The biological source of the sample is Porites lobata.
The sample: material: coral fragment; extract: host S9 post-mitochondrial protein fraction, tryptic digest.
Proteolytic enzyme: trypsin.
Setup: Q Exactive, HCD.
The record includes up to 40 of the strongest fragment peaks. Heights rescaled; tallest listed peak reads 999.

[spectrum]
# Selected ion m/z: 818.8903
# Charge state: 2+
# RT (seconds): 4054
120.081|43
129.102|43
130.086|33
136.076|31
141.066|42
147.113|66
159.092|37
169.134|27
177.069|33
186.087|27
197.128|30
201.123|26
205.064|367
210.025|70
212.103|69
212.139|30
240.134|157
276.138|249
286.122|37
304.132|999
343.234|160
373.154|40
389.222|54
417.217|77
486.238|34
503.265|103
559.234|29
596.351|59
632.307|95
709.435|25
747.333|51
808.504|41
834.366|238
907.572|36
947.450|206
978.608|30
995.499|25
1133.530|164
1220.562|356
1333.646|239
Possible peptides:
- M[Oxidation]GVISWISDEC[Carbamidomethyl]PVK (99%)
Mods: oxidation on M1 and carbamidomethylation on C11 | Molecular formula: C71H113N17O23S2 | Monoisotopic mass: 1635.7637 Da | Error: +1.5 ppm | Bonds covered: 11 of 13 | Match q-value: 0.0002 | Neutral mass: 1635.766 Da
Identified fragments: y1 147.113 | y3 343.234 | y4 503.265 | y5 632.307 | y6 747.333 | y7 834.366 | y8 947.450 | y9 1133.530 | y10 1220.562 | y11 1333.646 | b2 205.064 | b3 304.132 | b4 417.217 | y1-H2O 129.102 | y1-NH3 130.086 | b2-CH4SO 141.066 | b3-CH4SO 240.134 | b3-H2O 286.122 | b5-H2O 486.238 | a2 177.069 | a3 276.138 | a4 389.222 | internal PV-CO 169.134 | internal PV 197.128 | internal IS 201.123 | Imm-W 159.092